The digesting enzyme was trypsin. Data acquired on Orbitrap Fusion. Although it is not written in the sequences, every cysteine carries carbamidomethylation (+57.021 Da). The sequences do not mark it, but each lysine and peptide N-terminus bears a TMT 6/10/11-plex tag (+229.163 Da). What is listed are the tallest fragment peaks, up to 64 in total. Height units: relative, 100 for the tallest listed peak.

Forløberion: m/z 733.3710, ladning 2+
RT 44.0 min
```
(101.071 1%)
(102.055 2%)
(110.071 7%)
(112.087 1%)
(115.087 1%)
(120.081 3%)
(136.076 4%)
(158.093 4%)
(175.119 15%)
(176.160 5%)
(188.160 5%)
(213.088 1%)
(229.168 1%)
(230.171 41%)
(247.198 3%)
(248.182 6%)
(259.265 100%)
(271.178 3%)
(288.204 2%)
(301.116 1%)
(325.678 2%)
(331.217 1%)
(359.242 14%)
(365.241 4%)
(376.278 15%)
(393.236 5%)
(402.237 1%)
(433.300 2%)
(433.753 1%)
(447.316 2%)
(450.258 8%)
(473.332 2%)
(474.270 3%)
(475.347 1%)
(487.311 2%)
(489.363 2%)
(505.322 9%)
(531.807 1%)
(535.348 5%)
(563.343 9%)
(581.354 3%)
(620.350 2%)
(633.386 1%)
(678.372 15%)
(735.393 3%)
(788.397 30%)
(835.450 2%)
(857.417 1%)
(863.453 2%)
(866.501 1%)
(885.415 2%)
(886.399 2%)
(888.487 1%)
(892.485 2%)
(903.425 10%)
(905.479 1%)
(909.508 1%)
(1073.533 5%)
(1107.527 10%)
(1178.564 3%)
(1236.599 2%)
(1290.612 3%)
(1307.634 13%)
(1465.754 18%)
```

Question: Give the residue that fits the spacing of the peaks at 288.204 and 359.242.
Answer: That is a gap of 71.038, so it matches alanine (A) (residue mass 71.037).

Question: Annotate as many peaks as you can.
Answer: 175.119 -> y1 +R, 288.204 -> y2 +L, 359.242 -> y3 +A, 474.270 -> y4 +D, 788.397 -> y7 +GQE, 903.425 -> y8 +D, 1073.533 -> y10 +GI, 393.236 -> b1 +Y, 450.258 -> b2 +G, 563.343 -> b3 +I, 678.372 -> b4 +D, 735.393 -> b5 +G, 863.453 -> b6 +Q, 1107.527 -> b8 +ED, 1178.564 -> b9 +A, 158.093 -> y1-NH3, 271.178 -> y2-NH3, 885.415 -> y8-H2O, 886.399 -> y8-NH3, 365.241 -> a1, 535.348 -> a3, 1465.754 -> parent, 301.116 -> int. DGQ, 101.071 -> Imm-Q, 102.055 -> Imm-E, 112.087 -> Imm-R-NH3, 136.076 -> Imm-Y, 230.171 -> tag ion

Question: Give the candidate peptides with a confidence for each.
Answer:
  YGIDGQEDALR - probable, 90%

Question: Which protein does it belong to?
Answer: scyllo-inositol 2-dehydrogenase (NADP(+)) IolW (iolW, O32223), residues 259 to 269.

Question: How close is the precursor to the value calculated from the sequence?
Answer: m/z (calc) = 733.3779; error = -9.4 ppm.

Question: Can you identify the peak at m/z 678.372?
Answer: For m/z 678.372, the assignment is b4: the first 4 residues (YGID), charge 1+.

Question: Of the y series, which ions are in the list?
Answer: y1, y2, y3, y4, y7, y8 and y10.